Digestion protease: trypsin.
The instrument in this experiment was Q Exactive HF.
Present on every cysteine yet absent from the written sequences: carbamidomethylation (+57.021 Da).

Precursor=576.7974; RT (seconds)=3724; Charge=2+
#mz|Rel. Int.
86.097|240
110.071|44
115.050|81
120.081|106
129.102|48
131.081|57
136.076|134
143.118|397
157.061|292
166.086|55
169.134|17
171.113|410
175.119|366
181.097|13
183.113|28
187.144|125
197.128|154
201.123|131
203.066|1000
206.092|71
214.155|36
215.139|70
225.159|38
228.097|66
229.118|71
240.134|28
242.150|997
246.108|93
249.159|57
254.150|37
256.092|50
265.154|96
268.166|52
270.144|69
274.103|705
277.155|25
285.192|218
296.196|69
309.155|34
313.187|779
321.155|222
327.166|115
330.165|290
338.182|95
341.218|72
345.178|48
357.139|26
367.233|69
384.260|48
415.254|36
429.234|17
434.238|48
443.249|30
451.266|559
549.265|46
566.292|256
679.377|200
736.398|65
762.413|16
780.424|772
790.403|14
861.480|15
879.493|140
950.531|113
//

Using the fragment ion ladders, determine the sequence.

A neutral mass of 1151.580 Da follows from the precursor at m/z 576.7974 with charge 2+.

Reading the y ions from the C-terminus, with water plus a proton (19.018) as the start:
y1 175.119: +156.101 = R
y2 338.182: +163.063 = Y
y3 451.266: +113.084 = L/I
y4 566.292: +115.026 = D
y5 679.377: +113.085 = L/I
y6 780.424: +101.047 = T
y7 879.493: +99.069 = V
y8 950.531: +71.038 = A
Subtracting the last y ion from MH+: 202.06 = possibly D + S (order not shown)

b series, read from the N-terminus, beginning at a proton (1.007):
b2 203.066: +202.059 = possibly A + M, or D + S (order not shown)
b3 274.103: +71.037 = A

From these steps alone: <202.059>AVTLDLYR. Any L could be I.

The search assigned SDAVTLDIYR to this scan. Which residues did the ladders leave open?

The gap of 202.059 is SD, calculated 202.059.
The whole peptide comes to 1151.582 Da, against 1151.580 measured.

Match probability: 0.99
Peak assignments: 203.066 is b2 | 780.424 is y6 | 274.103 is b3 | 451.266 is y3 | 171.113 is internal AV | 143.118 is internal AV-CO | 175.119 is y1 | 330.165 is internal TLD | 566.292 is y4 | 86.097 is immonium L/I | 321.155 is y2-NH3 | 679.377 is y5 | 197.128 is internal TL-H2O | 879.493 is y7 | 136.076 is immonium Y | 201.123 is internal VT | 187.144 is internal TL-CO | 950.531 is y8 | 338.182 is y2 | 246.108 is a3 | 229.118 is internal LD | 215.139 is internal TL | 249.159 is internal IY-CO | 256.092 is b3-H2O | 434.238 is y3-NH3 | 549.265 is y4-NH3 | 443.249 is internal TLDI | 183.113 is internal VT-H2O | 277.155 is internal IY | 429.234 is internal VTLD | 762.413 is y6-H2O | 861.480 is y7-H2O